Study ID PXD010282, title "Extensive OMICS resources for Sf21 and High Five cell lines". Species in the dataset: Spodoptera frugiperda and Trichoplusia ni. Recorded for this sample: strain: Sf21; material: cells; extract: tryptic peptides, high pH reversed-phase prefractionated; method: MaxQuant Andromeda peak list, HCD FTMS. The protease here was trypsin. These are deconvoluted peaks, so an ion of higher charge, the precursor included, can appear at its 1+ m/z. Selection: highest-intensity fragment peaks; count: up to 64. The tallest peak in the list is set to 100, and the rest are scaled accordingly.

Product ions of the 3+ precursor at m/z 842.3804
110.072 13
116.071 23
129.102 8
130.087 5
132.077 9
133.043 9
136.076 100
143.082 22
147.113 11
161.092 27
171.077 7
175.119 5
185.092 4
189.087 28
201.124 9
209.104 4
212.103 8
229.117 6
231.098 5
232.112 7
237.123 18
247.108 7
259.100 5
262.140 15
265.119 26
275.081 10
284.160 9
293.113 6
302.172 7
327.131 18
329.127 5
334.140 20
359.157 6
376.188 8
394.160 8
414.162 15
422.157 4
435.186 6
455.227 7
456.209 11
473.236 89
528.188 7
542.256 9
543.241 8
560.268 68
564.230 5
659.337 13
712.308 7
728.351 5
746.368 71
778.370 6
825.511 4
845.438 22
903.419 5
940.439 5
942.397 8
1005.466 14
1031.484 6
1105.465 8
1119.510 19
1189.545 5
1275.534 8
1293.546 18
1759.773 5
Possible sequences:
1) STYTELAHQM[Oxidation]DINC[Carbamidomethyl]VSVSPNDK	99%
Modified residues: oxidation on M10 and carbamidomethylation on C14 | Molecular formula: C104H165N29O40S2 | Calculated mass: 2524.1210 Da | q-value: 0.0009 | Measured neutral mass: 2524.119 Da
Annotation:
110.072 13 imm H
116.071 23 none
129.102 8 y1-H2O
130.087 5 y1-NH3
132.077 9 none
133.043 9 imm C(cam)
136.076 100 imm Y
143.082 22 none
147.113 11 y1
161.092 27 a2
171.077 7 b2-H2O
175.119 5 none
185.092 4 int(SP)
189.087 28 b2
201.124 9 int(DI-CO)
209.104 4 int(AH)
212.103 8 int(PN)
229.117 6 int(DI)
231.098 5 int(TE)
232.112 7 none
237.123 18 y4++
247.108 7 int(TY-H2O)
259.100 5 none
262.140 15 y2
265.119 26 int(TY)
275.081 10 int(NC[Carbamidomethyl])
284.160 9 int(VSP)
293.113 6 none
302.172 7 none
327.131 18 int(PND)
329.127 5 none
334.140 20 b3-H2O
359.157 6 y3-NH3
376.188 8 none
394.160 8 int(YTE)
414.162 15 int(SPND)
422.157 4 none
435.186 6 b4-H2O
455.227 7 y4-H2O
456.209 11 y4-NH3
473.236 89 y4
528.188 7 int(HQM[Oxidation]D)
542.256 9 y5-H2O
543.241 8 y5-NH3
560.268 68 y5
564.230 5 b5-H2O
659.337 13 y6
712.308 7 none
728.351 5 y7-H2O
746.368 71 y7
778.370 6 none
825.511 4 none
845.438 22 y8
903.419 5 b8
940.439 5 none
942.397 8 none
1005.466 14 y9
1031.484 6 b9
1105.465 8 none
1119.510 19 y10
1189.545 5 none
1275.534 8 b11-H2O
1293.546 18 b11
1759.773 5 y15